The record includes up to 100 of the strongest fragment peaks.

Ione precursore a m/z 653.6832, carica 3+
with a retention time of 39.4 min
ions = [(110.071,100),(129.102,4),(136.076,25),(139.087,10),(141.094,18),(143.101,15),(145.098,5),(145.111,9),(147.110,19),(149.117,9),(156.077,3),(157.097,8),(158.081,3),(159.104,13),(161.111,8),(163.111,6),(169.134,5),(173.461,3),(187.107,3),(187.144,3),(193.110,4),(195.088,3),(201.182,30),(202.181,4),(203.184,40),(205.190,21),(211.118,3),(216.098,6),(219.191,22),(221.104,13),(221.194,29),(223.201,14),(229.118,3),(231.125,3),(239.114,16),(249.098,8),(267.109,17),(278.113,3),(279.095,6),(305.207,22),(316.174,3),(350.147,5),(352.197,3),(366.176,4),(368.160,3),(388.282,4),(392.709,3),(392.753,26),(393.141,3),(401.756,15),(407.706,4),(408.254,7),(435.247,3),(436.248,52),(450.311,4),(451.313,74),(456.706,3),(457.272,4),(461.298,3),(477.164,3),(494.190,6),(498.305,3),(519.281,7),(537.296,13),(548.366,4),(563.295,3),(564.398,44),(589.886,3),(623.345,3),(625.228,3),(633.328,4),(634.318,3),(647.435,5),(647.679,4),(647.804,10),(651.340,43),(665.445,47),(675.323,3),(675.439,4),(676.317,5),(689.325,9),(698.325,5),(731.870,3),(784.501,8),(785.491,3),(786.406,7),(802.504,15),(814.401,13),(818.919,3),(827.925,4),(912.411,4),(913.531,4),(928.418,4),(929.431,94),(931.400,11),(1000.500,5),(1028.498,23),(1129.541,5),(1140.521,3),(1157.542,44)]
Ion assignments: 451.313 -> y1+ +K(itraq8) | 564.398 -> y2+ +I | 665.445 -> y3+ +T | 802.504 -> y4+ +H | 401.756 -> y4++ | 436.248 -> b1+ +(itraq8)-M | 537.296 -> b2+ +T | 651.340 -> b3+ +N | 814.401 -> b4+ +Y | 929.431 -> b5+ +D | 1028.498 -> b6+ +V | 1157.542 -> b7+ +E | 647.804 -> b8++ +H | 698.325 -> b9++ +T | 647.435 -> y3-H2O+ | 784.501 -> y4-H2O+ | 392.753 -> y4-H2O++ | 913.531 -> y5-H2O+ | 457.272 -> y5-H2O++ | 519.281 -> b2-H2O+ | 633.328 -> b3-H2O+ | 634.318 -> b3-NH3+ | 912.411 -> b5-NH3+ | 1140.521 -> b7-NH3+ | 689.325 -> b9-H2O++ | 408.254 -> a1+ | 623.345 -> a3+ | 786.406 -> a4+ | 1000.500 -> a6+ | 1129.541 -> a7+ | 647.679 -> precursor-H2O+++ | 211.118 -> int HT-CO | 216.098 -> int TN | 221.104 -> int HT-H2O | 229.118 -> int VE | 239.114 -> int HT | 249.098 -> int EH-H2O | 267.109 -> int EH | 278.113 -> int NY | 279.095 -> int YD | 352.197 -> int HTI | 366.176 -> int VEH | 393.141 -> int NYD | 110.071 -> H immonium | 136.076 -> Y immonium
First choice: (itraq8)-MTNYDVEHTIK(itraq8) [high, 99%]
PTMs: an iTRAQ 8-plex tag on the N-terminus and an iTRAQ 8-plex tag on K11
Monoisotopic mass: 1958.0393 Da
Share of listed intensity explained: 65%
Bond coverage: 10 of 10
Observed mass: 1958.028 Da
Stretches of unproven order: none

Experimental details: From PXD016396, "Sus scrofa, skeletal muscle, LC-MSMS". Species of origin: Sus scrofa domesticus. Experimental condition: run type: fraction series; strain: Duroc x Landrace x Large White crossbred; material: longissimus dorsi skeletal muscle; multiplexed diets: control (1.31% lysine), lysine deficiency (0.83% lysine), lysine rescue, pooled reference; fraction: 10. Digested with trypsin. Precursors were fragmented using HCD; instrument: Orbitrap Fusion.